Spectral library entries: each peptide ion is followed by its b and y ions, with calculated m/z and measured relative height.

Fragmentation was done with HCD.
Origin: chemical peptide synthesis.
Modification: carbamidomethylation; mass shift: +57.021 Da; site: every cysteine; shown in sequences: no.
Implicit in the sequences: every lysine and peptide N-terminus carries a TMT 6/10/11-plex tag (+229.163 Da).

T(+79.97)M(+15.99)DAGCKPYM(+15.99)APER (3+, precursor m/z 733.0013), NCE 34
175.119 <45> y1
401.214 <13> y3
411.184 <30> b1
440.205 <1> y7^2
472.251 <6> y4
558.220 <3> b2
618.834 <5> y8^2
659.800 <26> b7^2
673.247 <26> b3
698.849 <6> y9^2
762.879 <100> y11^2
789.859 <6> b9^2
820.392 <9> y12^2
863.376 <4> b10^2
879.403 <12> y7
893.910 <12> y13^2
1011.942 <5> b13^2

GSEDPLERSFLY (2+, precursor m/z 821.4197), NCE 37
182.081 <1> y1
287.192 <4> b1
295.165 <3> y2
374.224 <3> b2
503.266 <10> b3
557.291 <5> b8^2
600.807 <3> b9^2
618.293 <100> b4
674.341 <5> b10^2
685.367 <13> y5
715.346 <6> b5
730.883 <5> b11^2
814.409 <2> y6
828.430 <13> b6
957.473 <8> b7
1024.546 <97> y8
1139.573 <3> y9
1268.616 <1> y10
1355.648 <1> y11

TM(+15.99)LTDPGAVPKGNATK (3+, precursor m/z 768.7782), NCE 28
331.218 <2> b1
376.276 <2> y1
587.371 <53> y7^2
636.906 <7> y8^2
719.425 <5> y5
749.461 <100> y11^2
793.455 <2> b11^2
806.975 <2> y12^2
807.412 <28> b5
1032.523 <2> b8
1131.592 <5> b9
1173.736 <5> y7

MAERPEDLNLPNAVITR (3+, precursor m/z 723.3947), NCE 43
175.119 <100> y1
276.167 <20> y2
359.199 <12> b4^2
361.211 <32> b1
385.730 <3> y7^2
389.251 <21> y3
407.726 <2> b5^2
432.248 <27> b2
472.247 <10> b6^2
488.319 <10> y4
529.761 <39> b7^2
559.356 <14> y5
561.290 <31> b3
586.303 <7> b8^2
643.324 <35> b9^2
673.399 <21> y6
677.870 <2> y12^2
699.866 <12> b10^2
770.452 <52> y7
805.414 <13> b12^2
840.932 <2> b13^2
883.536 <7> y8
943.487 <1> b6
997.579 <6> y9
1058.514 <6> b7
1110.663 <13> y10
1225.690 <3> y11
1285.641 <4> b9
1398.725 <2> b10
1451.785 <5> y13

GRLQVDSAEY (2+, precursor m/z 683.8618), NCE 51
182.081 <62> y1
287.192 <22> b1
392.256 <5> b5^2
443.293 <20> b2
449.769 <82> b6^2
493.285 <5> b7^2
556.377 <100> b3
684.435 <15> b4
783.504 <9> b5
898.531 <35> b6
985.563 <4> b7

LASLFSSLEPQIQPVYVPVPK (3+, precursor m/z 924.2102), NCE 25
335.228 <3> y4^2
376.276 <2> y1
384.763 <2> y5^2
473.328 <40> y2
564.355 <12> y8^2
572.397 <2> y3
614.407 <3> b4
628.384 <5> y9^2
669.450 <90> y4
761.476 <5> b5
768.518 <15> y5
797.482 <14> y12^2
848.508 <4> b6
931.581 <13> y6
935.540 <6> b7
1030.650 <6> y7
1048.624 <9> b8
1127.703 <48> y8
1177.667 <100> b9
1255.761 <7> y9
1368.845 <1> y10
1402.778 <7> b11
1515.862 <12> b12
1643.921 <18> b13

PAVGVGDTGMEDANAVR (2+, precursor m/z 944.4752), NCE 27
175.119 <32> y1
345.224 <4> y3
398.260 <42> b2
497.328 <72> b3
530.305 <100> y5
554.350 <24> b4
645.331 <18> y6
653.418 <31> b5
710.440 <7> b6
825.467 <77> b7
905.415 <4> y8
926.514 <17> b8
962.436 <11> y9
1063.484 <69> y10
1114.576 <7> b10
1235.532 <25> y12
1243.619 <11> b11
1334.600 <6> y13
1358.646 <30> b12
1391.622 <31> y14
1490.690 <10> y15
1713.832 <4> b16

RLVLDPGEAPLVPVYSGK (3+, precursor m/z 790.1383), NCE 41
299.716 <1> b3^2
356.258 <1> b4^2
376.276 <12> y1
386.271 <6> b1
413.771 <100> b5^2
433.297 <21> y2
440.260 <2> y6^2
462.297 <2> b6^2
490.808 <5> b7^2
499.355 <2> b2
520.329 <34> y3
546.337 <1> y8^2
555.329 <32> b8^2
590.848 <30> b9^2
598.424 <3> b3
639.374 <14> b10^2
683.393 <44> y4
695.916 <5> b11^2
711.508 <5> b4
782.461 <10> y5
826.535 <71> b5
879.514 <44> y6
978.582 <2> y7
980.609 <3> b7
1109.652 <9> b8
1180.689 <7> b9
1188.719 <1> y9

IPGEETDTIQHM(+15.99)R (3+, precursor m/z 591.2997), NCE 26
175.119 <12> y1
230.110 <5> y3^2
322.154 <20> y2
343.254 <61> b1
350.682 <17> y5^2
401.205 <59> y6^2
458.719 <20> y7^2
459.213 <51> y3
497.328 <15> b3
509.243 <42> y8^2
573.764 <19> y9^2
587.272 <100> y4
626.371 <54> b4
700.356 <24> y5
715.322 <41> y12^2
725.872 <24> b11^2
755.414 <59> b5
799.390 <12> b12^2
801.404 <29> y6
856.461 <15> b6
916.431 <20> y7
971.488 <49> b7
1017.478 <14> y8
1072.536 <36> b8
1185.620 <10> b9
1313.679 <10> b10

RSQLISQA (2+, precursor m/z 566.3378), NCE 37
218.114 <22> y2
305.146 <21> y3
357.727 <95> b4^2
386.271 <14> b1
414.269 <86> b5^2
457.785 <90> b6^2
473.303 <12> b2
521.814 <90> b7^2
531.314 <45> y5
601.362 <27> b3
714.446 <100> b4
827.530 <69> b5
914.562 <53> b6

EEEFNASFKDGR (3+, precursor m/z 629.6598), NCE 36
175.119 <11> y1
232.140 <100> y2
347.167 <14> y3
352.716 <2> y4^2
359.213 <9> b1
426.250 <1> y5^2
469.766 <3> y6^2
488.255 <10> b2
505.285 <3> y7^2
562.307 <2> y8^2
617.298 <25> b3
635.841 <10> y9^2
700.362 <3> y10^2
704.425 <1> y4
764.366 <14> b4
764.883 <8> y11^2
770.906 <13> b9^2
828.419 <64> b10^2
856.930 <16> b11^2
878.409 <12> b5
938.526 <3> y6
949.446 <7> b6
1009.563 <2> y7
1036.479 <5> b7
1123.606 <2> y8
1183.547 <3> b8
1270.674 <1> y9

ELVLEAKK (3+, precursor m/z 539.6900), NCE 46
359.213 <100> b1
376.276 <47> y1
402.789 <9> y3^2
467.310 <3> y4^2
472.297 <80> b2
523.852 <11> y5^2
571.365 <69> b3
573.387 <7> y6^2
629.929 <7> y7^2
684.449 <32> b4
804.571 <8> y3
813.492 <31> b5
884.529 <13> b6
933.613 <6> y4
1046.697 <9> y5

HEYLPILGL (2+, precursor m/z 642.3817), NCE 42
132.102 <13> y1
189.123 <20> y2
302.207 <6> y3
367.229 <30> b1
386.713 <24> b4^2
435.240 <12> b5^2
496.272 <78> b2
512.344 <1> y5
659.335 <99> b3
772.419 <100> b4
869.472 <8> b5
982.556 <6> b6

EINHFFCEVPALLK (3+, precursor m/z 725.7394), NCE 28
362.203 <13> b4^2
376.276 <11> y1
385.771 <17> y5^2
435.305 <2> y6^2
435.737 <15> b5^2
489.360 <9> y2
509.271 <12> b6^2
586.340 <4> b3
589.287 <15> b7^2
602.444 <8> y3
653.808 <74> b8^2
673.481 <5> y4
703.342 <75> b9^2
723.399 <9> b4
751.869 <2> b10^2
770.534 <100> y5
787.387 <2> b11^2
843.929 <2> b12^2
869.602 <7> y6
870.467 <5> b5
998.645 <4> y7
1017.536 <3> b6
1158.675 <3> y8
1305.744 <3> y9
1405.677 <5> b9